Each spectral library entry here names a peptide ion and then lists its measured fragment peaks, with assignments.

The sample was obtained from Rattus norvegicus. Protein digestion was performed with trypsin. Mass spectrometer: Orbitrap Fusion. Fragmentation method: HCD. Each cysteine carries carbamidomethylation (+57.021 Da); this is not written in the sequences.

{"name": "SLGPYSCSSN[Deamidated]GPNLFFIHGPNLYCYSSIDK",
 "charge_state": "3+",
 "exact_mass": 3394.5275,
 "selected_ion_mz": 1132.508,
 "msms": [[110.072, 19, "immonium H"], [120.081, 18, "immonium F"], [127.087, 17, "int(GP-CO)"], [136.075, 24, "immonium Y"], [138.055, 19], [155.082, 30, "int(GP)"], [173.129, 24, "a2"], [201.125, 13, "b2"], [204.087, 20], [226.119, 17], [228.445, 14], [233.129, 21, "int(PY-CO)"], [261.122, 12, "int(PY)"], [262.138, 14, "y2"], [318.145, 19, "int(GPY)"], [348.161, 17, "y6-NH3++"], [401.184, 12], [462.254, 15, "y4"], [476.736, 25], [500.255, 15, "b5-H2O"], [518.259, 17, "b5"], [728.331, 13], [777.358, 26, "y13++"], [797.275, 12], [890.400, 12], [907.437, 16, "y15++"], [917.545, 12], [952.467, 67], [954.454, 16], [1035.473, 14], [1041.150, 12], [1046.806, 51, "y27+++"], [1054.466, 17], [1060.138, 21], [1065.814, 69, "y28+++"], [1069.529, 16], [1114.519, 17], [1143.070, 16, "y19++"], [1143.554, 38], [1171.568, 100, "y20++"], [1173.041, 14], [1229.075, 47, "y21++"], [1272.602, 46, "y22++"], [1307.611, 12, "y23-NH3++"], [1316.172, 47], [1316.623, 81], [1317.080, 50], [1317.553, 15], [1359.631, 26, "y11"], [1360.615, 14], [1387.640, 13, "y24-NH3++"], [1396.131, 49, "y24++"], [1397.576, 13], [1416.665, 63, "y12"], [1428.209, 14], [1428.678, 14], [1431.124, 18, "y25-NH3++"], [1439.645, 78, "y25++"], [1521.203, 15, "y26++"], [1521.676, 16], [1553.710, 25, "y13"], [1569.699, 15, "y27++"], [1598.707, 16], [3112.569, 15]]}
Certainty: fairly confident

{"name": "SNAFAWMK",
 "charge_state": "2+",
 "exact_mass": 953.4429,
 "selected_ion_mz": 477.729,
 "msms": [[110.071, 4], [115.050, 22], [120.081, 26, "immonium F"], [129.102, 17, "y1-H2O"], [130.087, 15, "y1-NH3"], [136.077, 4], [147.112, 38, "y1"], [157.060, 33], [158.092, 6], [159.092, 29, "immonium W"], [165.268, 4], [167.045, 11], [173.129, 43], [174.087, 19, "a2"], [175.118, 6], [185.056, 26, "b2-NH3"], [187.085, 4], [191.117, 5, "int(AF-CO)"], [200.138, 7], [201.124, 29], [202.082, 100, "b2"], [219.112, 4, "int(AF)"], [221.129, 6], [228.098, 28], [228.451, 5], [232.139, 6], [246.109, 5], [255.112, 4, "b3-H2O"], [256.093, 11, "b3-NH3"], [258.123, 28, "int(AW)"], [273.119, 23, "b3"], [278.153, 45, "y2"], [288.134, 7], [290.150, 9, "int(AFA)"], [313.703, 22], [345.224, 7], [357.159, 6], [375.166, 57], [400.202, 4], [403.161, 9, "b4-NH3"], [405.193, 12, "int(FAW)"], [416.262, 8], [448.237, 10], [464.232, 36, "y3"], [474.201, 6, "b5-NH3"], [529.344, 7], [535.270, 81, "y4"], [535.366, 7], [570.299, 6], [593.272, 5], [626.399, 70], [682.337, 52, "y5"], [684.361, 4], [737.434, 5], [753.375, 63, "y6"], [755.439, 18], [850.397, 12, "y7-NH3"], [856.432, 6], [857.395, 5], [867.415, 6, "y7"], [972.343, 4]]}
Certainty: confident